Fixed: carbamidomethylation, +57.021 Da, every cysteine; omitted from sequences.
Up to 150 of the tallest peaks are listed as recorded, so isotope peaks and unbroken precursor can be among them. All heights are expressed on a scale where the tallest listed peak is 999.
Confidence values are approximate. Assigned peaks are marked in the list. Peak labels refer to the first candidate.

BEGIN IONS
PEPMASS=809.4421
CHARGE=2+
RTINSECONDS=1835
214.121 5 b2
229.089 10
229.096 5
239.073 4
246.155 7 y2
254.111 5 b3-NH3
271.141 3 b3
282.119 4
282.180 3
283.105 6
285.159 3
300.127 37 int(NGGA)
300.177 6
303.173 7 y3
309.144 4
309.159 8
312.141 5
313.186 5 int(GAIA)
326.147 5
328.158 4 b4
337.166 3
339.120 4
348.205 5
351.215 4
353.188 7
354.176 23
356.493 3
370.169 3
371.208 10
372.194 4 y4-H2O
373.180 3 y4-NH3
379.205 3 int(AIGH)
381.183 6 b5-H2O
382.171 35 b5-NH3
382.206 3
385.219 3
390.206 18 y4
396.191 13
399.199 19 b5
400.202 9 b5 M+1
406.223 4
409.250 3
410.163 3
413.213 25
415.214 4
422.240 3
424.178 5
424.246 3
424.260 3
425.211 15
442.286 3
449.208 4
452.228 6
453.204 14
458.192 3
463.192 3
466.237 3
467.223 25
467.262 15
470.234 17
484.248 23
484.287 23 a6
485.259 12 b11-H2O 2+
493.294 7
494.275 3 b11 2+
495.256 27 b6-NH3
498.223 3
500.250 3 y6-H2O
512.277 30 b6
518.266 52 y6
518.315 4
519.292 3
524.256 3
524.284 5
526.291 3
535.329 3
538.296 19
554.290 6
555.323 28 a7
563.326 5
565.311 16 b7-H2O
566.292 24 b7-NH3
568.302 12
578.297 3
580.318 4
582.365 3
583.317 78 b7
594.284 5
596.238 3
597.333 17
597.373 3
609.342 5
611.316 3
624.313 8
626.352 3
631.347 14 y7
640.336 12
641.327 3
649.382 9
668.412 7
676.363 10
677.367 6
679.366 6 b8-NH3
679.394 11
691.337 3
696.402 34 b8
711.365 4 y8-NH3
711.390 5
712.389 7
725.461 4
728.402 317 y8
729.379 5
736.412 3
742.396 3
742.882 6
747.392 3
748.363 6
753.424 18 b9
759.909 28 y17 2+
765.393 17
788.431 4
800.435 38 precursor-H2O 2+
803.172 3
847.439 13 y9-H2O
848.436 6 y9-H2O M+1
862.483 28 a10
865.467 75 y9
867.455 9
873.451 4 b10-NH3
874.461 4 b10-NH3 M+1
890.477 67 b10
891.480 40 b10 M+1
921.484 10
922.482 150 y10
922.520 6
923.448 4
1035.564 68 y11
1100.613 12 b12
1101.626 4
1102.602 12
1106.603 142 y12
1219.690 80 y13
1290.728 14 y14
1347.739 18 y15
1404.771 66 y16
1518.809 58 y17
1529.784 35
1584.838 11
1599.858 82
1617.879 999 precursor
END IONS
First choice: VNGGAIAIGHPIGASGAR (confidence 0.99)
Modifications: none
Theoretical neutral mass: 1616.8747 Da
Precursor error: -3.1 ppm
From protein: Acetyl-CoA acetyltransferase (CCNA_00544, A0A0H3C5Q0)
Location: 338-355
Precursor neutral mass: 1616.870 Da
Order taken from the database: G13-A14, A17-R18

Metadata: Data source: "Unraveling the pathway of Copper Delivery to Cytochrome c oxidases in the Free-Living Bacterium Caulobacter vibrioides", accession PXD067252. The material is from Caulobacter vibrioides NA1000. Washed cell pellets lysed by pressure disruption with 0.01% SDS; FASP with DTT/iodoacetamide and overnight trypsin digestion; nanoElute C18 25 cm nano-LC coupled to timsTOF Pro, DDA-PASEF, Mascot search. Sample conditions: strain: NA1000; material: whole cells. Digestion protease: trypsin. Mass spectrometer used: timsTOF Pro.